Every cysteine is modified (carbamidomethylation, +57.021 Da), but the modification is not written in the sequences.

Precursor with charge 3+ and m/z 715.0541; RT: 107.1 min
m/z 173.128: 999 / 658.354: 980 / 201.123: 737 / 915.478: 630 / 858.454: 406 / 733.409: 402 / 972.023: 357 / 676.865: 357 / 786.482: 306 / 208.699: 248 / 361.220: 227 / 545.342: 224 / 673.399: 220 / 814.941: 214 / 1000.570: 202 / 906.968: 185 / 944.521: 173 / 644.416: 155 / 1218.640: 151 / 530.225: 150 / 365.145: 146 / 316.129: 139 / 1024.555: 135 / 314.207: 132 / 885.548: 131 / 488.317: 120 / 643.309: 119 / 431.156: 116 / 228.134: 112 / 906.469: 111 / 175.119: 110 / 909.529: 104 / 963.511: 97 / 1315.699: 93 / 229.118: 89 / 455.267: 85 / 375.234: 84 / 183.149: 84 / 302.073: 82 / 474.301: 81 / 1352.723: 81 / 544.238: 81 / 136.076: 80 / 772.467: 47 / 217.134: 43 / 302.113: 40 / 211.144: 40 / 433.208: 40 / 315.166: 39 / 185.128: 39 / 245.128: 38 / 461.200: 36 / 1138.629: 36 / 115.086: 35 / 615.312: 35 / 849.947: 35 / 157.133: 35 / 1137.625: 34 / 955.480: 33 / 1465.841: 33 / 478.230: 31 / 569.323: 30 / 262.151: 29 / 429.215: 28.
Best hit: SLINSYLSQLDHQGVLLSR 0.99
PTMs: none
Theoretical neutral mass: 2142.1433 Da
Error: -1.3 ppm
Intensity explained: 60%
Bond coverage: 15 of 18
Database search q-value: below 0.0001
Source protein: Peptidase M16 (BSQ49_03340, A0A3Q8CSI1)
Assigned peaks: Y immonium = 136.08, a2 = 173.13, y1 = 175.12, b2 = 201.12, IN internal = 228.13, LD internal = 229.12, y2-NH3 = 245.13, y2 = 262.15, b3 = 314.21, INS internal = 315.17, NSY internal = 365.15, y3 = 375.23, y8 2+ = 455.27, INSY internal = 478.23, y4 = 488.32, y10 2+ = 569.32, y6 = 644.42, y12 2+ = 676.87, y13 2+ = 733.41, y7 = 772.47, y14 2+ = 814.94, y15-NH3 2+ = 849.95, y15 2+ = 858.45, y16-H2O 2+ = 906.47, y16-NH3 2+ = 906.97, y8 = 909.53, y16 2+ = 915.48, y17-NH3 2+ = 963.51, y17 2+ = 972.02, y9 = 1024.56, y10 = 1137.63, y10 isotope = 1138.63, y12 = 1352.72

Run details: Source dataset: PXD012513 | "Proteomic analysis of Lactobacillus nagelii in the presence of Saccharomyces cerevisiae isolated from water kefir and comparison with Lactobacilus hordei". Conditions of this sample: organism: Liquorilactobacillus hordei; strain: TMW 1.1822; material: whole culture cells; treatment: none (single culture); time: 10 hour; medium: water kefir medium. The sample was digested using trypsin. Run on Q Exactive HF, fragmented with HCD.